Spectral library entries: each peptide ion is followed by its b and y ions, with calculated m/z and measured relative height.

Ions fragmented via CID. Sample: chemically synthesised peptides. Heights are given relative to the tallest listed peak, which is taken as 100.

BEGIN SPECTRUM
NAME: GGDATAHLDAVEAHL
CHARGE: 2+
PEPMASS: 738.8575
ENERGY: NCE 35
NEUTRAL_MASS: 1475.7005
m/z (Th);Intensity %;ion
230.08;2;b3
269.16;25;y2
301.11;5;b4
340.20;16;y3
362.17;1;b8++
377.69;1;y7++
402.16;3;b5
419.69;1;b9++
434.23;1;y8++
455.21;10;b10++
469.24;22;y4
473.20;6;b6
502.76;14;y9++
504.74;2;b11++
538.28;9;y10++
568.31;11;y5
569.26;6;b12++
588.80;16;y11++
604.78;4;b13++
610.26;27;b7
624.32;50;y12++
639.35;28;y6
673.31;100;b14++
710.35;11;y14++
723.34;29;b8
754.37;31;y7
838.37;31;b9
867.46;44;y8
909.41;18;b10
1004.52;61;y9
1008.47;48;b11
1075.55;27;y10
1137.52;47;b12
1176.60;9;y11
1208.55;95;b13
1247.64;1;y12
1345.61;1;b14
END SPECTRUM

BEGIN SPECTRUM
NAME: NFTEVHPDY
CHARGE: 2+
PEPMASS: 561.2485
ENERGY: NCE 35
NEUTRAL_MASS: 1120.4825
m/z (Th);Intensity %;ion
182.08;4;y1
262.12;32;b2
266.11;1;y4++
297.11;1;y2
363.17;7;b3
364.67;1;b6++
380.17;7;y6++
394.16;11;y3
413.20;1;b7++
430.69;1;y7++
470.71;9;b8++
492.21;6;b4
504.23;10;y8++
531.22;15;y4
591.28;6;b5
630.29;15;y5
728.34;8;b6
759.33;20;y6
825.39;1;b7
860.38;100;y7
940.42;5;b8
1007.45;1;y8
END SPECTRUM

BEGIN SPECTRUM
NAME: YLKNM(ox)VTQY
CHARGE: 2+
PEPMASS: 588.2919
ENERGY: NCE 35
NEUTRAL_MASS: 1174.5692
m/z (Th);Intensity %;ion
182.08;6;y1
260.15;1;b4++
277.15;30;b2
310.14;22;y2
383.20;1;b6++
405.25;13;b3
411.19;37;y3
433.73;8;b7++
497.75;82;b8++
506.76;6;y8++
510.26;10;y4
519.29;5;b4
657.29;2;y5
666.33;18;b5
765.40;82;b6
771.33;33;y6
866.44;73;b7
899.43;100;y7
994.50;17;b8
1012.51;6;y8
END SPECTRUM

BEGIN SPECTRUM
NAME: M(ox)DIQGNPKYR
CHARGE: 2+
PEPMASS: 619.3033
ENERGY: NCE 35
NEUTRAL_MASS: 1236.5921
m/z (Th);Intensity %;ion
175.12;1;y1
263.07;16;b2
338.18;17;y2
339.19;3;y5++
367.70;1;y6++
376.15;44;b3
431.73;8;y7++
450.72;1;b8++
466.28;3;y3
488.27;100;y8++
504.21;10;b4
532.25;1;b9++
561.23;6;b5
563.33;63;y4
675.28;13;b6
677.37;11;y5
734.39;73;y6
772.33;1;b7
862.45;60;y7
900.42;3;b8
975.54;10;y8
1063.49;6;b9
1090.56;2;y9
END SPECTRUM

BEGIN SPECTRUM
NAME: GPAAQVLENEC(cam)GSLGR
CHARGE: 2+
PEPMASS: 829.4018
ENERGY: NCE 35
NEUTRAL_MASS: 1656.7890
m/z (Th);Intensity %;ion
232.14;2;y2
297.16;5;b4
345.22;9;y3
425.21;8;b5
432.26;8;y4
489.28;24;y5
524.28;20;b6
567.76;1;y10++
617.30;1;y11++
637.37;17;b7
649.31;35;y6
681.33;2;y12++
716.85;10;y13++
752.36;1;y14++
766.41;24;b8
778.35;22;y7
800.89;1;y15++
880.45;5;b9
892.39;54;y8
1009.49;11;b10
1021.44;67;y9
1134.52;100;y10
1169.53;10;b11
1226.55;5;b12
1233.59;42;y11
1313.58;5;b13
1361.65;18;y12
1426.66;9;b14
1432.68;4;y13
1483.68;3;b15
1503.72;2;y14
END SPECTRUM

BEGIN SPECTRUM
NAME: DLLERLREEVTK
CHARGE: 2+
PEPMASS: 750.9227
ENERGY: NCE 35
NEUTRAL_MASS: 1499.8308
m/z (Th);Intensity %;ion
229.12;1;b2
248.16;1;y2
342.20;2;b3
347.23;1;y3
381.21;1;y6++
448.77;2;b7++
471.24;1;b4
476.27;5;y4
513.29;6;b8++
515.80;13;y8++
577.81;24;b9++
580.33;2;y9++
605.31;4;y5
627.35;10;b5
636.87;9;y10++
677.87;23;b11++
693.41;100;y11++
740.43;3;b6
761.42;1;y6
874.50;5;y7
896.53;4;b7
1025.57;3;b8
1030.60;1;y8
1154.62;1;b9
1159.64;1;y9
1253.68;1;b10
1272.73;1;y10
1354.73;1;b11
1385.81;1;y11
END SPECTRUM

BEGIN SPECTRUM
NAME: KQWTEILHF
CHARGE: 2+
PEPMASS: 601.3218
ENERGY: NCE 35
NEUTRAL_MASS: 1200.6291
m/z (Th);Intensity %;ion
166.09;1;y1
257.16;8;b2
265.16;1;y4++
303.15;41;y2
337.17;1;b5++
380.21;2;y6++
416.23;19;y3
443.24;7;b3
450.25;1;b7++
473.25;1;y7++
518.78;100;b8++
529.31;23;y4
537.27;9;y8++
544.29;4;b4
658.36;11;y5
673.33;10;b5
759.40;27;y6
786.41;18;b6
899.50;96;b7
945.48;65;y7
1036.56;3;b8
1073.54;45;y8
END SPECTRUM

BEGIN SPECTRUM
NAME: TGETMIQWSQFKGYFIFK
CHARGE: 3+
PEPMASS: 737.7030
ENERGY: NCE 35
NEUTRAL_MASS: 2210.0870
m/z (Th);Intensity %;ion
288.12;6;b3
294.18;1;y2
359.20;1;y5++
389.17;4;b4
407.27;1;y3
451.76;3;y7++
520.21;7;b5
525.29;5;y8++
554.33;2;y4
589.32;4;y9++
632.84;11;y10++
633.29;27;b6
717.40;4;y5
719.35;7;b12++
725.88;28;y11++
761.35;3;b7
774.42;6;y6
789.91;61;y12++
829.39;2;b14++
846.45;93;y13++
902.51;2;y7
902.92;2;b15++
911.97;56;y14++
947.43;4;b8
959.46;1;b16++
962.49;100;y15++
1027.02;31;y16++
1033.00;1;b17++
1034.46;3;b9
1049.58;1;y8
1055.53;11;y17++
1162.52;1;b10
1177.64;1;y9
1264.67;1;y10
1309.59;1;b11
1437.68;1;b12
1450.75;1;y11
1578.81;1;y12
1657.77;1;b14
END SPECTRUM

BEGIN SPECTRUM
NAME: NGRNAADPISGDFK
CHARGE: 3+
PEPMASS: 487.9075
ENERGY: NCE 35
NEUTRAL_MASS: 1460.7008
m/z (Th);Intensity %;ion
147.11;1;y1
172.07;1;b2
257.13;1;b5++
277.13;1;y5++
292.65;7;b6++
294.18;11;y2
333.68;5;y6++
350.16;51;b7++
382.20;100;y7++
398.69;11;b8++
409.21;3;y3
439.72;26;y8++
442.22;5;b4
455.23;17;b9++
466.23;12;y4
498.75;12;b10++
513.25;3;b5
527.26;2;b11++
553.26;26;y5
584.29;20;b6
584.77;20;b12++
645.83;2;y12++
658.30;3;b13++
666.35;7;y6
674.34;12;y13++
699.32;43;b7
763.40;28;y7
796.37;2;b8
878.43;8;y8
909.45;1;b9
949.46;1;y9
1053.51;1;b11
END SPECTRUM

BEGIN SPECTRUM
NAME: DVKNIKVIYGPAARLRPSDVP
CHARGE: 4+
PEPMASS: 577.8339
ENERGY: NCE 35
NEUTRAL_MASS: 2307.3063
m/z (Th);Intensity %;ion
215.10;2;b2
215.14;2;y2
229.12;1;b4++
233.48;1;b6+++
266.50;1;b7+++
285.67;1;b5++
304.20;1;b8+++
313.85;1;y8+++
330.17;1;y3
335.68;1;y6++
337.53;1;y9+++
343.20;1;b3
349.71;1;b6++
358.55;1;b9+++
377.56;1;b10+++
392.22;1;y7++
393.56;1;y11+++
399.25;5;b7++
412.57;1;y12+++
417.20;1;y4
433.59;1;b12+++
455.79;4;b8++
457.24;2;b4
457.27;2;b13+++
504.62;1;y14+++
509.30;1;b14+++
514.25;1;y5
537.32;1;b9++
537.64;1;y15+++
541.31;1;y10++
546.99;1;b15+++
565.83;3;b10++
570.32;3;b5
589.84;3;y11++
599.03;1;b16+++
614.36;1;b11++
618.03;15;y17+++
618.35;15;y12++
631.38;1;b17+++
649.88;5;b12++
660.39;3;b18+++
670.35;1;y6
685.40;1;b13++
698.73;60;b19+++
698.74;60;y19+++
699.88;100;y13++
731.75;7;b20+++
731.77;7;y20+++
756.42;45;y14++
763.45;1;b14++
783.44;1;y7
797.49;2;b7
805.95;29;y15++
819.99;1;b15++
870.00;3;y16++
910.57;1;b8
926.54;1;y17++
939.54;1;y8
946.57;1;b17++
983.57;1;y18++
990.08;1;b18++
1010.57;1;y9
1047.59;1;b19++
1047.61;1;y19++
1073.64;1;b9
1081.61;1;y10
1130.66;1;b10
1235.69;1;y12
END SPECTRUM

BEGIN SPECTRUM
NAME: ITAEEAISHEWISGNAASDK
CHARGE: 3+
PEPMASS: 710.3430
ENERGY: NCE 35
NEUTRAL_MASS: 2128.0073
m/z (Th);Intensity %;ion
210.61;1;y4++
215.14;1;b2
246.13;1;y5++
262.14;1;y2
286.18;1;b3
303.15;1;y6++
349.17;3;y3
375.17;3;y8++
415.22;3;b4
420.21;3;y4
431.72;5;y9++
476.74;2;b9++
491.25;3;y5
524.76;2;y10++
541.26;5;b10++
544.26;2;b5
589.28;2;y11++
605.29;6;y6
615.30;4;b6
634.30;56;b11++
657.81;9;y12++
662.31;24;y7
701.32;15;y13++
728.38;4;b7
734.36;12;b13++
749.34;76;y8
757.87;11;y14++
793.38;13;y15++
815.41;3;b8
819.89;1;b15++
855.41;8;b16++
857.91;10;y16++
862.43;33;y9
890.93;8;b17++
922.43;16;y17++
934.44;4;b18++
952.47;3;b9
957.95;100;y18++
991.96;3;b19++
1008.47;21;y19++
1048.51;3;y10
1081.52;13;b10
1177.55;1;y11
1267.60;16;b11
1380.68;1;b12
1401.64;1;y13
END SPECTRUM